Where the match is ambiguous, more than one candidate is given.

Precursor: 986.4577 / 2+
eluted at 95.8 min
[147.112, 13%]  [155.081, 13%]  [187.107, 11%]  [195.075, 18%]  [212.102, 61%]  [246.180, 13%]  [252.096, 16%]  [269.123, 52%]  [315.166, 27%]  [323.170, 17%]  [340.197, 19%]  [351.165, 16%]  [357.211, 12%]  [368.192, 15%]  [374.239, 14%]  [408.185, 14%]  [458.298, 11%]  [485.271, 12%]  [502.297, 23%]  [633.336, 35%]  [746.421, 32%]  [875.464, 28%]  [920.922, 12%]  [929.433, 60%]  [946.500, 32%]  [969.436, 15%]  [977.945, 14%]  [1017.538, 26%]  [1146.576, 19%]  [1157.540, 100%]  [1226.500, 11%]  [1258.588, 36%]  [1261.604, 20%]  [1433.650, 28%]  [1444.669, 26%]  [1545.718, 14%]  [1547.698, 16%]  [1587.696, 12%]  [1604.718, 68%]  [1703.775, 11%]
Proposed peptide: NPGVGNGDDEAAELMQQVK - 99%
Modified residues: none; Formula: C80H130N24O32S; Theoretical neutral mass: 1970.9004 Da; Precursor error: +0.2 ppm; Intensity explained: 73%; Cleavages seen: 17 of 18; Order not shown by the fragments: G7-D8
Fragment annotation: [(1604.718, "y15"), (212.102, "b2"), (929.433, "y18^2"), (269.123, "b3"), (633.336, "y5"), (946.500, "y8"), (746.421, "y6"), (875.464, "y7"), (1433.650, "y13"), (1017.538, "y9"), (502.297, "y4"), (1261.604, "y11"), (340.197, "a4"), (1146.576, "y10"), (195.075, "b2-17"), (252.096, "b3-17"), (1547.698, "y14"), (351.165, "b4-17"), (368.192, "b4"), (374.239, "y3"), (408.185, "b5-17"), (977.945, "precursor-17^2"), (147.112, "y1"), (155.081, "internal-PG"), (246.180, "y2"), (485.271, "y4-17"), (1587.696, "y15-17"), (920.922, "y18-17^2"), (357.211, "y3-17"), (1703.775, "y16")]
Probable second peptide in the scan: SVQLTWTPGDDNNSPITK (2+), giving b2 187.107, b3 315.166, y4 458.298, y11 1157.540, y12 1258.588, y13 1444.669, y14 1545.718

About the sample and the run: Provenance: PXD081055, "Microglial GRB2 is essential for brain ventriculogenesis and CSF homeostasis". Source species: Mus musculus. Conditions of this sample: material: whole brain; genotype: microglia-specific Grb2 knockout (Cx3cr1-Cre Grb2 fl/fl); health: hydrocephalus. Protein cleavage by trypsin. Instrument: Q Exactive Plus; fragmentation: HCD.